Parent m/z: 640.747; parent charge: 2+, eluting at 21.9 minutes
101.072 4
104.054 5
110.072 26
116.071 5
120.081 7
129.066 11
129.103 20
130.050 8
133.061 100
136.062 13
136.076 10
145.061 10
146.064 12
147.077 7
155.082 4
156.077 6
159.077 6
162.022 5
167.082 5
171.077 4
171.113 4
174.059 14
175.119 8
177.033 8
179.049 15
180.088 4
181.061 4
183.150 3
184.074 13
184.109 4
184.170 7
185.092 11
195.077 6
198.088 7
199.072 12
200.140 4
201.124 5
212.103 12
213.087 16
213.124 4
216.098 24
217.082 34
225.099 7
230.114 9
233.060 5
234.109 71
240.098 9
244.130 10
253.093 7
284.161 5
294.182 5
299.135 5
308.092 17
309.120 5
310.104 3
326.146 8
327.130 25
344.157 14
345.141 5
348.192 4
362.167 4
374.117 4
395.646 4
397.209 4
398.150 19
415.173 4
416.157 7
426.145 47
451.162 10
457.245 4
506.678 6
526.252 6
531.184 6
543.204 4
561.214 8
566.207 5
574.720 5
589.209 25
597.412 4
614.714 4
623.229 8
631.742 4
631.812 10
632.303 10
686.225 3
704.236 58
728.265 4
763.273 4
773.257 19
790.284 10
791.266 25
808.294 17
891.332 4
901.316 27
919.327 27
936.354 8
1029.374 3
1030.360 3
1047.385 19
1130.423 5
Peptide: (ac)-MDHYDSQQTN
Confidence: 99%
Formula: C51H73N15O22S
Calculated monoisotopic mass: 1279.4775 Da
Protein: Alpha-actinin-1 (Actn1, Q7TPR4)
Species: Mus musculus
Fragment ions:
y1	133.061
y2	234.109
y3	362.167
b1	174.059
b3	426.145
b4	589.209
b5	704.236
b6	791.266
b7	919.327
b8	1047.385
b9²⁺	574.720
y2-H2O	216.098
y2-NH3	217.082
y3-H2O	344.157
y3-NH3	345.141
b5-H2O	686.225
b6-H2O	773.257
b7-H2O	901.316
b7-H2O²⁺	451.162
b8-H2O	1029.374
b8-NH3	1030.360
b9-H2O	1130.423
b9-NH3²⁺	566.207
a1	146.064
a3	398.150
a4	561.214
a6	763.273
a7	891.332
p-H2O²⁺	631.742
QT-H2O internal	212.103
DH-CO internal	225.099
QT internal	230.114
DH internal	253.093
DHY internal	416.157
DHYD internal	531.184
imm. Q	101.072
imm. M	104.054
imm. H	110.072
imm. Y	136.076

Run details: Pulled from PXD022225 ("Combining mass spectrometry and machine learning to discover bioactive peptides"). Taxonomy: Mus musculus. There was no protease digestion in this experiment. The data were collected using HCD fragmentation.